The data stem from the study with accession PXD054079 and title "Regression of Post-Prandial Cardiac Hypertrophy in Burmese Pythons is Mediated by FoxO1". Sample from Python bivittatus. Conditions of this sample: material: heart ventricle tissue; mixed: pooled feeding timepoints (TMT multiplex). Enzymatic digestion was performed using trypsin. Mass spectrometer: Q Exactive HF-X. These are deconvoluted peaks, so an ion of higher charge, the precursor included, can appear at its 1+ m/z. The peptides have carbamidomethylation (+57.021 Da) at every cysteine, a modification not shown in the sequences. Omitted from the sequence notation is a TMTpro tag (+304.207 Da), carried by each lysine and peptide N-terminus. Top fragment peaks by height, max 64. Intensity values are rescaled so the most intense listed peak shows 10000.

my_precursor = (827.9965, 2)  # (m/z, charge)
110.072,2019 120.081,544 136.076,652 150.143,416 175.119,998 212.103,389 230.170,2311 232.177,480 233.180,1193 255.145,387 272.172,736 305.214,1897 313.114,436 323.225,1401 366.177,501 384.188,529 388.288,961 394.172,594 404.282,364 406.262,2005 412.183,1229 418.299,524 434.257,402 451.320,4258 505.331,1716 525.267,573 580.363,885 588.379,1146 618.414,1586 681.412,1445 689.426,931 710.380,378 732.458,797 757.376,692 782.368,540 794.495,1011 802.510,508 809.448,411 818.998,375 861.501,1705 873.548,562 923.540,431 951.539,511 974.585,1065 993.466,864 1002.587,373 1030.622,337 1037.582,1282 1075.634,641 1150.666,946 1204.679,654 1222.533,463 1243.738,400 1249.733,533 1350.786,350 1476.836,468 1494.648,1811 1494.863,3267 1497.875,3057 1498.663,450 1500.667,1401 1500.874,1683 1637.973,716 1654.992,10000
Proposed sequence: TVINELTEK - 99%
Precursor mass error: -0.8 ppm
Share of listed intensity explained: 46%
Species: Python bivittatus
Assigned peaks: cleaved tag = 305.214, b1 = 406.262, y1 = 451.320, b2 = 505.331, y2 = 580.363, b3 = 618.414, y3 = 681.412, b4 = 732.458, y4 = 794.495, parent-H2O^2 = 818.998, b5 = 861.501, y5 = 923.540, b6 = 974.585, y6 = 1037.582, b7 = 1075.634, y7 = 1150.666, b8 = 1204.679, y8 = 1249.733, parent = 1654.992